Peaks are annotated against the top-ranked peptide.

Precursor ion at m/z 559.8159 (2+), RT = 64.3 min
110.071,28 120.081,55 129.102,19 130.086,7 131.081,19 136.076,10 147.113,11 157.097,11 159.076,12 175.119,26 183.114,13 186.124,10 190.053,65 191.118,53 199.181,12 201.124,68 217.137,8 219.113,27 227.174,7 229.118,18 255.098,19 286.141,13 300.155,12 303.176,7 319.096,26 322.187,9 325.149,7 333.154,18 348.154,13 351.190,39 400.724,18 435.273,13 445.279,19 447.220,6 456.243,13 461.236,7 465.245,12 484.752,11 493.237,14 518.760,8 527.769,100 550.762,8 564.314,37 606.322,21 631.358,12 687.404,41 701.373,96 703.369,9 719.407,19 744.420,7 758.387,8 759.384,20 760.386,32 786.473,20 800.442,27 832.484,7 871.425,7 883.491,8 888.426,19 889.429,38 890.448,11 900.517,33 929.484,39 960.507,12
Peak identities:
- y1, 147.113
- y4, 445.279
- y6, 687.404
- y7, 786.473
- y8, 900.517
- b2, 219.113
- b3, 333.154
- y1-18, 129.102
- y1-17, 130.086
- y8-17, 883.491
- a2, 191.118
- internal NVEL, 456.243
- immonium F, 120.081
Plausible peptides:
#1 AFNVELAQVK | 99%
Mods: none | Formula: C51H83N13O15 | Theoretical neutral mass: 1117.6132 Da | Precursor mass error: +3.7 ppm | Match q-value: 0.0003 | From protein: NADH dehydrogenase (ubiquinone) complex I, assembly factor 6 (Ndufaf6, D3ZN43) | Location: 92-101 | Precursor neutral mass: 1117.617 Da | Order not shown by the fragments: A1-F2, E5-L6, A7-V9

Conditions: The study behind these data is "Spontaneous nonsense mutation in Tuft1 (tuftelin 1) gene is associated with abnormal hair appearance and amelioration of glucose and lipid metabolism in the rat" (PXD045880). Material from Rattus norvegicus was analysed. Digestion was done with trypsin. Fragmentation by HCD; spectra measured on Orbitrap Exploris 480.